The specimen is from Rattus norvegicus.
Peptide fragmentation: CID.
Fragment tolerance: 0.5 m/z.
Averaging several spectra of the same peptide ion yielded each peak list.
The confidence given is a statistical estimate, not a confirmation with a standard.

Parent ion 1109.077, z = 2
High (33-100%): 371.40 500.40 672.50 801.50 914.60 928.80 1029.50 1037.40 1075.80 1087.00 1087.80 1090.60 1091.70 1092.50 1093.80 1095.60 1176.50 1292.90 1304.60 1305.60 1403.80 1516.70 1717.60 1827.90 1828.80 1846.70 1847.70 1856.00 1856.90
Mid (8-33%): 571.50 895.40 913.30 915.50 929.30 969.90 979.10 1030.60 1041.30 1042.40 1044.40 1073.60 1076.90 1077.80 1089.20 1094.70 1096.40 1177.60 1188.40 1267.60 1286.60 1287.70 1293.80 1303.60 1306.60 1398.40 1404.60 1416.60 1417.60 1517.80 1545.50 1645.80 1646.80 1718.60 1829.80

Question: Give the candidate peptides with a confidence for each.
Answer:
* M(ox)LTPLELVQFDIETAEPVR	high

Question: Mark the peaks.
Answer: 914.60 y8 | 1304.60 y11 | 1029.50 y9 | 1176.50 y10 | 928.80 y16++ | 1856.00 y16 | 500.40 y4 | 801.50 y7 | 672.50 y6 | 1856.90 y16 13C | 1305.60 y11 13C | 1403.80 y12 | 371.40 y3 | 1516.70 y13 | 1177.60 y10 13C | 915.50 y8 13C | 1030.60 y9 13C | 979.10 y17++ | 1646.80 b14 | 895.40 b8-H2O | 1517.80 y13 13C | 1416.60 b12 | 1287.70 y11-NH3 | 1286.60 b11-NH3 or y11-H2O | 1417.60 b12 13C | 1645.80 y14 | 571.50 y5 | 1303.60 b11

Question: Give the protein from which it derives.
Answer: Long-chain fatty acid transport protein 5 (Slc27a5, Q9ES38), residues 460 to 478.

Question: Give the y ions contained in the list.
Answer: y3, y4, y5, y6, y7, y8, y9, y10, y11, y12, y13, y14, y16 and y17.

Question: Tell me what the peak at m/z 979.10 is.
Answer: The ion at m/z 979.10 is y17++, corresponding to the last 17 residues (TPLELVQFDIETAEPVR), charge 2+.

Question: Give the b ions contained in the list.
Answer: b11, b12 and b14.